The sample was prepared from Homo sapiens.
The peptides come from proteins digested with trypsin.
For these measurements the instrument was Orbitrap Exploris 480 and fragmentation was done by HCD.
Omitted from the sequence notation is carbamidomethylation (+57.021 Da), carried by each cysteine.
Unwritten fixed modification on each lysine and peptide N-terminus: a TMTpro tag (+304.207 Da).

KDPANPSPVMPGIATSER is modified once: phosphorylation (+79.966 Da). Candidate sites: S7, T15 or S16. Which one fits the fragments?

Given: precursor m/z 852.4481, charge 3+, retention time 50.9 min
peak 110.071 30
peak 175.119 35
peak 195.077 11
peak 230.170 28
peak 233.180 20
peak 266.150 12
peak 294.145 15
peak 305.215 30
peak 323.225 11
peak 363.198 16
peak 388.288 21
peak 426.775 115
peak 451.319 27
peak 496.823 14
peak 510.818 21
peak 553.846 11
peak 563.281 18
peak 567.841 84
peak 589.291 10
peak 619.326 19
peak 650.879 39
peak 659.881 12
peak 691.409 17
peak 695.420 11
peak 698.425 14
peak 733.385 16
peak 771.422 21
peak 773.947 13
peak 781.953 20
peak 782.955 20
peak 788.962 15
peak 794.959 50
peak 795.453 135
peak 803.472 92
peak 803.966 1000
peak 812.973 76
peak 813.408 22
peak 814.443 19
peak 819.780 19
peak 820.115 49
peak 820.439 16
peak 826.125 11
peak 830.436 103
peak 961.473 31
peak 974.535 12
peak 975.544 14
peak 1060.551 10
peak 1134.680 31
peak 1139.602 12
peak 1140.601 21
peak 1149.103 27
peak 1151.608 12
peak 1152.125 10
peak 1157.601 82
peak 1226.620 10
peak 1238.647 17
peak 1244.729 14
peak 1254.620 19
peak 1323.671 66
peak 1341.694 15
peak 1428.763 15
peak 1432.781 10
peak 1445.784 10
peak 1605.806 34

The assignment to S7 agrees with y8 at 830.436, y9 at 961.473 and y11 at 1157.601, while the assignment to T15 does not. The fragment evidence, y8 at 830.436, y9 at 961.473 and y11 at 1157.601, agrees with S7 but not with S16. It sits on S7: KDPANPS[Phospho]PVMPGIATSER.

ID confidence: 99%
Peak assignments:
- 426.775: b2(2+)
- 830.436: y8
- 567.841: b5(2+)
- 1157.601: y11
- 1323.671: y13-98
- 820.115: p-98(3+) 13C
- 650.879: b7-98(2+)
- 175.119: y1
- 1605.806: y16-98
- 1134.680: b5
- 961.473: y9
- 305.215: intact tag
- 813.408: y8-17
- 510.818: b4(2+)
- 819.780: p-98(3+)
- 563.281: y5
- 733.385: y7
- 1139.602: y11-18
- 1060.551: y10
- 1226.620: y12-98